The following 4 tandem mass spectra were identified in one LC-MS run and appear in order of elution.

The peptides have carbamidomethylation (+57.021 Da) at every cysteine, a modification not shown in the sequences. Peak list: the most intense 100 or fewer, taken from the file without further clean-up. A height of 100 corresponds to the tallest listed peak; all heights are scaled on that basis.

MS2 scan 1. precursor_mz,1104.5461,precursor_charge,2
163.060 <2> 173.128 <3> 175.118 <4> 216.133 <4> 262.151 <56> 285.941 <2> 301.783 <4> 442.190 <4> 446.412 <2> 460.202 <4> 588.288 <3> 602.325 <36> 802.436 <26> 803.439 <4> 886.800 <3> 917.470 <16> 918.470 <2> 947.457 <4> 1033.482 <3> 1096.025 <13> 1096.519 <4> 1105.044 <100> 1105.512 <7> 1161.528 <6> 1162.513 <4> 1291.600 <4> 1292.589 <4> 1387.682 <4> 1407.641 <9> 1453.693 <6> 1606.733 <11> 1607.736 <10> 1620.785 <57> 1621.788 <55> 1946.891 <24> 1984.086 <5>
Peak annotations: 175.118 -> y1 +R, 262.151 -> y2 +S, 602.325 -> y5 +PKD, 802.436 -> y7 +TV, 917.470 -> y8 +D, 1161.528 -> y10 +ED, 1620.785 -> y14, 460.202 -> b5, 588.288 -> b6 +K, 1291.600 -> b12, 1606.733 -> b15 +DTV, 1946.891 -> b18 +PKD, 442.190 -> b5-18, 173.128 -> a2, 1096.025 -> precursor-17^2, 216.133 -> internal SK, 803.439 -> y7 iso1, 918.470 -> y8 iso1, 1096.519 -> precursor-17^2 iso1, 1607.736 -> b15 iso1, 1621.788 -> y14 iso1
Assignment: SLDGSKPAYKEDDTVPKDSR
Match confidence: 90%
Molecular formula: C93H150N26O36; Theoretical neutral mass: 2207.0706 Da; Bonds covered: 8 of 19; Taxon: Sordaria macrospora

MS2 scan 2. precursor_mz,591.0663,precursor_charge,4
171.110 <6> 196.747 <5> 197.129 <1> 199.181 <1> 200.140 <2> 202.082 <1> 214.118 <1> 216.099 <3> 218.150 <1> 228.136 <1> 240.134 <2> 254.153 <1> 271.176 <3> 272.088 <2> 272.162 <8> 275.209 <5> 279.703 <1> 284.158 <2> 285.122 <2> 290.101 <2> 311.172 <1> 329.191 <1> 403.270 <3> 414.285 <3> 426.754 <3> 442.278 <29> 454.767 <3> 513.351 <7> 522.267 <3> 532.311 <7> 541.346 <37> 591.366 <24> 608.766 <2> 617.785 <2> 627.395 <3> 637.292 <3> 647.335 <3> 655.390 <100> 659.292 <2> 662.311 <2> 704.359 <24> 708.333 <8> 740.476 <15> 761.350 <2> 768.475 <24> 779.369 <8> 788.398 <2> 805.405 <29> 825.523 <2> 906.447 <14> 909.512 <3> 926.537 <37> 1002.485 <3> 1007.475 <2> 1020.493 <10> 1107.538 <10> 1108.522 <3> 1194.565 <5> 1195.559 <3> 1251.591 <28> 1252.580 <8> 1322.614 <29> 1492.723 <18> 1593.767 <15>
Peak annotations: 275.209 -> y2 +KK, 403.270 -> y3 +Q, 532.311 -> y4 +E, 647.335 -> y5 +D, 704.359 -> y6 +G, 805.405 -> y7 +T, 906.447 -> y8 +T, 1020.493 -> y9 +N, 1107.538 -> y10 +S, 1194.565 -> y11 +S, 1251.591 -> y12 +G, 1322.614 -> y13 +A, 1492.723 -> y15 +GL, 1593.767 -> y16 +T, 329.191 -> b3 +RAT, 442.278 -> b4 +L, 541.346 -> b5 +V, 271.176 -> b5^2, 655.390 -> b6 +N, 768.475 -> b7 +L, 926.537 -> b9 +TG, 1002.485 -> y9-18, 617.785 -> y12-17^2, 788.398 -> y16-18^2, 426.754 -> b8-17^2, 909.512 -> b9-17, 454.767 -> b9-18^2, 414.285 -> a4, 513.351 -> a5, 627.395 -> a6, 740.476 -> a7, 200.140 -> internal NL-28, 202.082 -> internal SN, 214.118 -> internal VN, 216.099 -> internal NT, 228.136 -> internal NL, 272.162 -> internal LTG, 1195.559 -> y11 iso1
Assignment: RATLVNLTGLAGSSNTTGDEQKK
Match confidence: 99%
Molecular formula: C97H169N31O37; Theoretical neutral mass: 2360.2296 Da; Bonds covered: 19 of 22; Taxon: Sordaria macrospora

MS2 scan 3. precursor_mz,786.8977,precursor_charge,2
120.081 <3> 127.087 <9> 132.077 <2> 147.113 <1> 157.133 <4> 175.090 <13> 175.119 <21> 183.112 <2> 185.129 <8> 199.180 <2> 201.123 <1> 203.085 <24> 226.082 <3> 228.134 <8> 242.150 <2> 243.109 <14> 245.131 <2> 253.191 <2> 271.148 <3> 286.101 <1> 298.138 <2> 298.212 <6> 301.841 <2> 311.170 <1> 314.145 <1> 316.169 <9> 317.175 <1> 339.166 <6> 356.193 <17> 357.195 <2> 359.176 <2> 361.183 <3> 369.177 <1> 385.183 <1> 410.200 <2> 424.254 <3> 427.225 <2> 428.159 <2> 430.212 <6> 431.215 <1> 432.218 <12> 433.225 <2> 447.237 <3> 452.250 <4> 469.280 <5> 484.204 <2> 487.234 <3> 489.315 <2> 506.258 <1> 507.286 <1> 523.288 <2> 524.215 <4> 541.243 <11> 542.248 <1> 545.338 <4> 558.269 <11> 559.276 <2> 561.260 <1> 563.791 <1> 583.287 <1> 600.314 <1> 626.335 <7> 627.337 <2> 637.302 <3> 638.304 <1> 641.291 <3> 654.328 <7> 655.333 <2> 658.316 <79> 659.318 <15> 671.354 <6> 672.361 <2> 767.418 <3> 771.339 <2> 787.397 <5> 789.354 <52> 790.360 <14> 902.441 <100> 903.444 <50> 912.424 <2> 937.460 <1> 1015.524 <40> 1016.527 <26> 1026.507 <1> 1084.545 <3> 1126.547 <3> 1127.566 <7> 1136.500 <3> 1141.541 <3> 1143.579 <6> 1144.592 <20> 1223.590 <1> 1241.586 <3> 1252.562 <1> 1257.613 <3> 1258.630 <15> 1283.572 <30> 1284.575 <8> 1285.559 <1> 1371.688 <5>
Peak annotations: 175.119 -> y1 +R, 361.183 -> y3 +AD, 432.218 -> y4 +A, 561.260 -> y5 +E, 658.316 -> y6 +P, 789.354 -> y7 +M, 902.441 -> y8 +L, 1015.524 -> y9 +I, 1143.579 -> y10 +Q, 1257.613 -> y11 +N, 203.085 -> b2 +AM, 316.169 -> b3 +L, 430.212 -> b4 +N, 558.269 -> b5 +Q, 671.354 -> b6 +I, 641.291 -> y6-17, 771.339 -> y7-18, 1126.547 -> y10-17, 541.243 -> b5-17, 654.328 -> b6-17, 767.418 -> b7-17, 175.090 -> a2, 228.134 -> internal LN, 242.150 -> internal QI, 243.109 -> internal NQ, 245.131 -> internal ML, 298.138 -> internal PEA, 356.193 -> internal LNQ, 359.176 -> internal MLN, 369.177 -> internal PEAA, 469.280 -> internal LNQI, 484.204 -> internal PEAAD, 487.234 -> internal MLNQ, 317.175 -> b3 iso1, 357.195 -> internal LNQ iso1, 431.215 -> b4 iso1, 433.225 -> y4 iso1, 542.248 -> b5-17 iso1, 559.276 -> b5 iso1, 655.333 -> b6-17 iso1, 659.318 -> y6 iso1, 672.361 -> b6 iso1, 790.360 -> y7 iso1, 903.444 -> y8 iso1, 1016.527 -> y9 iso1
Assignment: AMLNQILMPEAADR
Match confidence: 99%
Molecular formula: C66H113N19O21S2; Theoretical neutral mass: 1571.7800 Da; Bonds covered: 11 of 13; Taxon: Sordaria macrospora

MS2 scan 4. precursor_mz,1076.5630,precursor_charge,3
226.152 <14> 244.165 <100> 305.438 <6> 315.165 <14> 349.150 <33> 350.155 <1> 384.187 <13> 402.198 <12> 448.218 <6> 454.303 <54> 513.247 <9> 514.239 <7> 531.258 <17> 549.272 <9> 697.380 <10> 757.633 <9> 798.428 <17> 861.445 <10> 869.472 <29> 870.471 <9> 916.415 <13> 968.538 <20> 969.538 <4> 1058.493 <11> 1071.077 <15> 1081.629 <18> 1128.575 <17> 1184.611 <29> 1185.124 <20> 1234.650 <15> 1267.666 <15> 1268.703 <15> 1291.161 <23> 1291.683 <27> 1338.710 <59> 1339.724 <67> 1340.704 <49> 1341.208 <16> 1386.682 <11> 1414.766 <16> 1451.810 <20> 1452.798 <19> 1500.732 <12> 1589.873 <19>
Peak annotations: 244.165 -> y2 +PK, 454.303 -> y4 +PI, 697.380 -> y7 +GGE, 798.428 -> y8 +T, 869.472 -> y9 +A, 968.538 -> y10 +V, 1081.629 -> y11 +L, 1338.710 -> y14 +AAD, 1451.810 -> y15 +I, 315.165 -> b3 +TVN, 402.198 -> b4 +S, 549.272 -> b5 +F, 861.445 -> b8 +VNV, 384.187 -> b4-18, 531.258 -> b5-18, 349.150 -> internal NSF, 448.218 -> internal VNSF, 350.155 -> internal NSF iso1, 870.471 -> y9 iso1, 969.538 -> y10 iso1, 1339.724 -> y14 iso1
Assignment: TVNSFVNVIDFFQQHIAADLVATGGEPIPK
Match confidence: 90%
Molecular formula: C148H227N37O44; Theoretical neutral mass: 3226.6663 Da; Bonds covered: 13 of 29; Taxon: Sordaria macrospora

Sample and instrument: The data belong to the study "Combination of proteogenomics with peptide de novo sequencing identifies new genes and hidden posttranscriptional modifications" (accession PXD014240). Sample organism: Sordaria macrospora. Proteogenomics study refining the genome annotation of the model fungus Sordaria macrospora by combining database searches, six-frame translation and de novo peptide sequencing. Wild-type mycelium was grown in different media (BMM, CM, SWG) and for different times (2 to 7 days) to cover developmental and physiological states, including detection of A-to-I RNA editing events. Experimental condition: strain: R19027 (wild type); genotype: wild type; genome: PRJNA391581; material: mycelium; time: 7 days; medium: BMM liquid medium; method: trypsin digestion, pH 8. Digest: trypsin.